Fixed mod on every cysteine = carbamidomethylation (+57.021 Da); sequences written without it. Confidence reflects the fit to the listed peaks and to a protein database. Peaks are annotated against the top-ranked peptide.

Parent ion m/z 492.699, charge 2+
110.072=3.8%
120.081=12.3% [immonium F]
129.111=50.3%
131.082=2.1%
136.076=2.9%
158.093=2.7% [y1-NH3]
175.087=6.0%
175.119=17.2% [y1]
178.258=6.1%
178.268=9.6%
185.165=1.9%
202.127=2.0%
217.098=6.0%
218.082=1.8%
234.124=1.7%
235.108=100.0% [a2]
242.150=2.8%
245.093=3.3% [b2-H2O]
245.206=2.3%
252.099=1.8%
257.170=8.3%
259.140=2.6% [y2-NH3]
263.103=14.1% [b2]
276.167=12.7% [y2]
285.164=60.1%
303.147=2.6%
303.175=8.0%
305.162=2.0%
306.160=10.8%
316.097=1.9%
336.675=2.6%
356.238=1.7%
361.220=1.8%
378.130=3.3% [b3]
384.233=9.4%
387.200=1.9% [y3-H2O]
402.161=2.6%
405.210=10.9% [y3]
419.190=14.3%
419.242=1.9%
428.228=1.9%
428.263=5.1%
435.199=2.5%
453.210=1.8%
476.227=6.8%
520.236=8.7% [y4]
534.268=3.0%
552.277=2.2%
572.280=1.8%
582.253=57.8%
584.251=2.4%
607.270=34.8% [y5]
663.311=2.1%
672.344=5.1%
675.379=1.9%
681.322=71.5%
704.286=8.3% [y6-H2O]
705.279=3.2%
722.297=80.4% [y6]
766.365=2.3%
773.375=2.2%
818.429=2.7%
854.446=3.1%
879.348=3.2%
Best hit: DFDSDETR
Chance of being right: 99%
Modified residues: none
Chemical formula: C39H57N11O19
Theoretical neutral mass: 983.3832 Da
Bond coverage: 6 of 7

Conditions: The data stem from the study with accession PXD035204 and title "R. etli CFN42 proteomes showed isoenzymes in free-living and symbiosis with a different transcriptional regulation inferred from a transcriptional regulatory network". Derived from Rhizobium etli CFN 42. Experimental condition: strain: CFN42; material: free-living cells; setting: free-living culture; time: 6 h growth; medium: minimal medium with ammonium chloride and succinate. Digestion: trypsin. Mass spectrometer: LTQ. Fragmentation method: HCD.